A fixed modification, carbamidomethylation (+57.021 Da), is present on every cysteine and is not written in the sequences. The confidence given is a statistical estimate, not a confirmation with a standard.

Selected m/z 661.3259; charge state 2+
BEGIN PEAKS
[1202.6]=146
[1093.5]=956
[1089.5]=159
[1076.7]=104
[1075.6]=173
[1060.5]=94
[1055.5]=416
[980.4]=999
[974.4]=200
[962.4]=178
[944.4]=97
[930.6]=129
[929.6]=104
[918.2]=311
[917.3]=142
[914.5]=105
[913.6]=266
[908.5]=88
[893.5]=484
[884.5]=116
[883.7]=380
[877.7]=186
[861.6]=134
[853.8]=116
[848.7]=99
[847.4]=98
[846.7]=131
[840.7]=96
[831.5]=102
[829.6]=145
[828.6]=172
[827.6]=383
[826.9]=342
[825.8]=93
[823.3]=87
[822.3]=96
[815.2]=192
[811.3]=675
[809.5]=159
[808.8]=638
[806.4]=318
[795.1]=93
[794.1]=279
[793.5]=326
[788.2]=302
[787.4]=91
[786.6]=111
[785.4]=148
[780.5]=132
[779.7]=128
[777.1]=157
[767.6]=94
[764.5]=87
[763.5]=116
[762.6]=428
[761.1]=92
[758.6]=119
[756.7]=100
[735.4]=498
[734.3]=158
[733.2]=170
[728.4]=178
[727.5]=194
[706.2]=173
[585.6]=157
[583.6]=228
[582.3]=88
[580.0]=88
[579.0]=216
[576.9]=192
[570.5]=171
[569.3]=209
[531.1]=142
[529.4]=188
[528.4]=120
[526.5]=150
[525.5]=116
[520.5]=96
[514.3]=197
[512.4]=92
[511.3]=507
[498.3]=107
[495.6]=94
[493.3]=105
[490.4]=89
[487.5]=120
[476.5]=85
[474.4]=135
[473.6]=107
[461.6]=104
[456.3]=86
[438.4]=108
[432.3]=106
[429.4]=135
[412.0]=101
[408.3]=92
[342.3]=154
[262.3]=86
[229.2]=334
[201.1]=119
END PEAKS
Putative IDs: {"VEISSASHPFFT": 0.99}
Modified residues: none | Formula: C61H88N14O19 | Backbone bonds with an ion: 9 of 11 | Protein: Large ribosomal subunit protein bL31B (rpmE2, Q6MRL0) | Protein positions: 48-59 | Precursor neutral mass: 1320.637 Da
Matched peaks: 201.1 -> a2, 229.2 -> b2, 342.3 -> b3, 429.4 -> b4, 493.3 -> y4-18, 498.3 -> b5-18, 511.3 -> y4, 512.4 -> y4 iso1, 569.3 -> b6-18, 735.4 -> y6, 806.4 -> y7, 811.3 -> b8, 893.5 -> y8, 908.5 -> b9, 962.4 -> y9-18, 980.4 -> y9, 1055.5 -> b10, 1075.6 -> y10-18, 1076.7 -> y10-18 iso1, 1093.5 -> y10, 1202.6 -> b11

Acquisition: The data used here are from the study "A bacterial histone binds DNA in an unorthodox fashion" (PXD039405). Sample conditions: organism: Bdellovibrio bacteriovorus; material: cells; extract: sucrose gradient top fraction (soluble cytosolic proteins); method: LTQ Orbitrap Velos, CID, 120 min stepped gradient. The peptides come from proteins digested with trypsin. Precursor fragmentation: CID. Fragment m/z values are accurate only to about 0.5.